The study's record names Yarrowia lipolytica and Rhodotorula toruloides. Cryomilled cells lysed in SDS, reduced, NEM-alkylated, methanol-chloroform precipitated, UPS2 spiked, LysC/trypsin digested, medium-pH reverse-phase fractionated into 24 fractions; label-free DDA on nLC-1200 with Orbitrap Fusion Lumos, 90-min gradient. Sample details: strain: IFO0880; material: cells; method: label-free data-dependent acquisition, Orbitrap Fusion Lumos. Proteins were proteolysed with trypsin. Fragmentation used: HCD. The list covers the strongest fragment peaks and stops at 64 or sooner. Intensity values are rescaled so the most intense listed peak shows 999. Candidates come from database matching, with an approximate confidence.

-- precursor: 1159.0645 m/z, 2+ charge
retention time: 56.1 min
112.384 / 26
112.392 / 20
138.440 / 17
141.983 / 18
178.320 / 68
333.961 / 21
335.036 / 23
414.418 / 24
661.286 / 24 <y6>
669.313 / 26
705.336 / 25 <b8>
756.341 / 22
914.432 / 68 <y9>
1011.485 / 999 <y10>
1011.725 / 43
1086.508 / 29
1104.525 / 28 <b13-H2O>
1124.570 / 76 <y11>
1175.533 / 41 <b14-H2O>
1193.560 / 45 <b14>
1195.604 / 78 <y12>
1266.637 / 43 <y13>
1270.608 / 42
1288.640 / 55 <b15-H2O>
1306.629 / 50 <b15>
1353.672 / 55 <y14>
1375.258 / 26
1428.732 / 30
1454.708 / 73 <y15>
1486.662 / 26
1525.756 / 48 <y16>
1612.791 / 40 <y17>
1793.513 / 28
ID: STTSGSLASATSAALPPGVEGENGR
How sure: fairly high
Monoisotopic mass: 2316.1193 Da | Mass error: -2.1 ppm | Observed mass: 2316.114 Da